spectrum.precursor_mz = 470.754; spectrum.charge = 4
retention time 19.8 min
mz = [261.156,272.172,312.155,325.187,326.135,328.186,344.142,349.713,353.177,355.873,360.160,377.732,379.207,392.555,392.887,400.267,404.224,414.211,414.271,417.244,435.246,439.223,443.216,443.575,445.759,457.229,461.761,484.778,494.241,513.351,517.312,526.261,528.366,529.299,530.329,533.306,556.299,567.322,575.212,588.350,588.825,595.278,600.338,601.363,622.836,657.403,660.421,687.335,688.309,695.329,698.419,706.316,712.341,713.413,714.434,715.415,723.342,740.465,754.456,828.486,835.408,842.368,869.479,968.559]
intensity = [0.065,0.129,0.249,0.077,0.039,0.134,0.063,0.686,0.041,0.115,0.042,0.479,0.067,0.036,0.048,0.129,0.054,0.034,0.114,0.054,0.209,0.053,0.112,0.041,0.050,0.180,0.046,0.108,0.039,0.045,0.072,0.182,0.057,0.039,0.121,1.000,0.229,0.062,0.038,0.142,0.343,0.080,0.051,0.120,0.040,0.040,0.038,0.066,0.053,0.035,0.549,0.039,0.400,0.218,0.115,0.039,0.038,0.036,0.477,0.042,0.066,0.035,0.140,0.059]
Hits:
- VEVDLMQPVDPEKKPR - very high, 99%
Modified residues: none
Explained intensity: 52%
Cleavages seen: 12 of 15
Neutral mass: 1878.987 Da
Order taken from the database: V1-V3, P15-R16
Assigned peaks:
y(2)	272.172
internal PVD	312.155
internal QPV	325.187
internal EVD-H2O	326.135
b(3)	328.186
internal EVD	344.142
y(9)^3+	355.873
internal DLM	360.160
y(6)^2+	377.732
y(3)	400.267
y(7)^2+	435.246
b(4)	443.216
internal EVDL	457.229
y(8)^2+	484.778
y(4)	528.366
y(9)^2+	533.306
b(5)	556.299
y(10)-NH3^2+	588.825
y(5)	657.403
b(6)	687.335
y(6)	754.456
y(7)	869.479
y(8)	968.559
Further peaks fit a co-eluting peptide: LEPALLER, charge 2, m/z 470.78; its peaks: y(3) 417.244, y(4) 530.329, y(5) 601.363, y(6) 698.419

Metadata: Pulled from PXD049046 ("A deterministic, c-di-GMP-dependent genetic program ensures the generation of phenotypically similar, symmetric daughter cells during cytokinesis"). The sample was taken from Myxococcus xanthus. Recorded for this sample: material: cells; treatment: biotin 100 µM and cephalexin 35 µg/ml; time: 4 h; medium: 1% CTT liquid medium; extract: streptavidin enrichment of biotinylated proteins, on-bead tryptic digest. The digestion used trypsin. Mass spectrometer Orbitrap Exploris 480, fragmentation HCD.